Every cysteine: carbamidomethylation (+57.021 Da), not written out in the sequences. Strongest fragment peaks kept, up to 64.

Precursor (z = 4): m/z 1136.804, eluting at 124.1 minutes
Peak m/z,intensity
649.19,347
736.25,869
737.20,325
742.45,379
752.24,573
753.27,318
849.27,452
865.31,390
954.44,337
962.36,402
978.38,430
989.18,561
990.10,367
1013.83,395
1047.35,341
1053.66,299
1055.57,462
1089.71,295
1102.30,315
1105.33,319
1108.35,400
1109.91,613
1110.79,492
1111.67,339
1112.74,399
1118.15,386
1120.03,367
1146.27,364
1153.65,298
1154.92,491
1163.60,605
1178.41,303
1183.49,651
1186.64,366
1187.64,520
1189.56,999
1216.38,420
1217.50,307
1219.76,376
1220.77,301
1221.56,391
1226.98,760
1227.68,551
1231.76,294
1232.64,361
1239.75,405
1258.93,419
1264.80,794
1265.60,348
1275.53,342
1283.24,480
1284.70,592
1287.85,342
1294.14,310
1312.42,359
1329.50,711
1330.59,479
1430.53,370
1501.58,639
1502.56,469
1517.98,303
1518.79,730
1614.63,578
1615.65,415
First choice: LDNLQQEIDFLTALYQAELSQMQTQ[Deamidated]ISETNVILSM[Oxidation]DNNR (very low, 10%); alternatively LDNLQQEIDFLTALYQAELSQMQ[Deamidated]TQISETNVILSM[Oxidation]DNNR (very low, 10%); alternatively LDNLQQEIDFLTALYQAELSQMQTQISETN[Deamidated]VILSM[Oxidation]DNNR (very low, 10%); alternatively something else (medium, 70%)
Localization is not certain.
Assignments for the leading candidate: 752.24 is y6, 753.27 is y6+i, 865.31 is y7, 954.44 is b8, 978.38 is y8, 1053.66 is b18^2, 1109.91 is b19^2, 1120.03 is y19^2, 1153.65 is b20^2, 1163.60 is y20^2, 1216.38 is b10, 1283.24 is b22^2, 1284.70 is y22^2, 1329.50 is b11, 1330.59 is b11+i, 1430.53 is b12, 1501.58 is b13, 1502.56 is b13+i, 1518.79 is b26^2, 1614.63 is b14, 1615.65 is b14+i

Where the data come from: Enzyme used for proteolysis: trypsin. The experiment used CID for fragmentation. Low-resolution MS/MS; allow 0.5 m/z on fragment masses.